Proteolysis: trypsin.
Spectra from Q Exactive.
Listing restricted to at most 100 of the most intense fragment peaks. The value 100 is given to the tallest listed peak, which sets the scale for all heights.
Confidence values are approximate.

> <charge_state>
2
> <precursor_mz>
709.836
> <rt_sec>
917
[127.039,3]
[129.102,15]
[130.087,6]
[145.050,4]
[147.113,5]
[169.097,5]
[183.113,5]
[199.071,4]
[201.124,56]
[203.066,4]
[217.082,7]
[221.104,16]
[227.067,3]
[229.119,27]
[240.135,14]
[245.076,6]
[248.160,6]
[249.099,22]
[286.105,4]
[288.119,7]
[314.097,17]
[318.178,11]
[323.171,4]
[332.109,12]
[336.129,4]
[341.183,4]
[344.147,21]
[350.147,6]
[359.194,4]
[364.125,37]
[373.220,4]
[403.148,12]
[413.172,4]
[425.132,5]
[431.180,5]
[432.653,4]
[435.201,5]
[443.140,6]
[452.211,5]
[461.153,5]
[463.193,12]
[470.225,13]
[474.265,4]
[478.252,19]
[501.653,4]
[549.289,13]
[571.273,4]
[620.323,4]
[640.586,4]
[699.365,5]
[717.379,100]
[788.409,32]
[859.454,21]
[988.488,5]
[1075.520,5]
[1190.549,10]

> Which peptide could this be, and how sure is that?
VEDSEAAPAATETK
Certainty: near certain, 99%

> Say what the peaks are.
147.113 y1+; 248.160 y2+; 478.252 y4+; 549.289 y5+; 620.323 y6+; 717.379 y7+; 359.194 y7++; 788.409 y8+; 859.454 y9+; 988.488 y10+; 1075.520 y11+; 1190.549 y12+; 229.119 b2+; 344.147 b3+; 431.180 b4+; 129.102 y1-H2O+; 130.087 y1-NH3+; 699.365 y7-H2O+; 413.172 b4-H2O+; 201.124 a2+; 169.097 internal AP; 199.071 internal SE-H2O; 203.066 internal DS; 217.082 internal SE; 227.067 internal ED-H2O; 240.135 internal AAP; 245.076 internal ED; 288.119 internal SEA; 314.097 internal EDS-H2O; 332.109 internal EDS; 341.183 internal PAAT; 403.148 internal DSEA; 461.153 internal EDSE; 470.225 internal PAATE; 571.273 internal PAATET

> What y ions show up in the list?
y1, y2, y4, y5, y6, y7, y8, y9, y10, y11 and y12.

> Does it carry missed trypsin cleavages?
None.